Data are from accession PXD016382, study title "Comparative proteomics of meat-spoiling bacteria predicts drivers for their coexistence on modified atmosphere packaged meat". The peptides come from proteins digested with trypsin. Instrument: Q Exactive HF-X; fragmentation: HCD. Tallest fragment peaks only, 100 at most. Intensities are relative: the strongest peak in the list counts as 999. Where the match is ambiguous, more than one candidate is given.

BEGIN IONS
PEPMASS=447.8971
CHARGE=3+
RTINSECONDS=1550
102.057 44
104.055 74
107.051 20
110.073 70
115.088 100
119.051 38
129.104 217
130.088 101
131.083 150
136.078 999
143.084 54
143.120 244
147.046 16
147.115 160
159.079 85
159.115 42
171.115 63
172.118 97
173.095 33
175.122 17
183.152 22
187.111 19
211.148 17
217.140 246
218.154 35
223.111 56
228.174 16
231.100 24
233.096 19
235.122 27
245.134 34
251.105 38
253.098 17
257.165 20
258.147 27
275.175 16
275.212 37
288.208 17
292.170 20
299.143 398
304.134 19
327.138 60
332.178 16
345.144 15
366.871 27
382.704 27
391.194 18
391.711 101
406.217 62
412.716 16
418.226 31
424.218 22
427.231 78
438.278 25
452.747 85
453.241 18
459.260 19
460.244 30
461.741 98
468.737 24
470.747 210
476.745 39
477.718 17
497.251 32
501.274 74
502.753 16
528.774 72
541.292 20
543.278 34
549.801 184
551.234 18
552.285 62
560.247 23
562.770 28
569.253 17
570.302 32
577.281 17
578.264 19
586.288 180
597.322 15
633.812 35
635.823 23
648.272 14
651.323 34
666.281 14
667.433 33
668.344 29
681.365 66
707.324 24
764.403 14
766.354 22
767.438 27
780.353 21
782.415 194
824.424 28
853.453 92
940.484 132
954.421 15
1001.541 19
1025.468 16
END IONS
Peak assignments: y1 +K at 147.115, y2 +A at 218.154, y4 +GM at 406.217, y8++ at 460.244, y9++ +H at 528.774, y10++ +D at 586.288, y10+++ at 391.194, y11++ +V at 635.823, y11+++ at 424.218, b2 +AV at 171.115, b8++ at 468.737, b9++ +G at 497.251, b10++ +M at 562.770, y1-H2O at 129.104, y1-NH3 at 130.088, y10-H2O++ at 577.281, a2 at 143.120, a3 at 258.147, immonium E at 102.057, immonium M at 104.055, immonium H at 110.073
Assignment: AVDHLREN(+0.98)GMAK (0.95)
Formula: C55H92N18O19S | Monoisotopic mass: 1340.6507 Da | Intensity explained: 24% | Backbone bonds with an ion: 8 of 11 | Precursor neutral mass: 1340.669 Da | Order taken from the database: L5-N8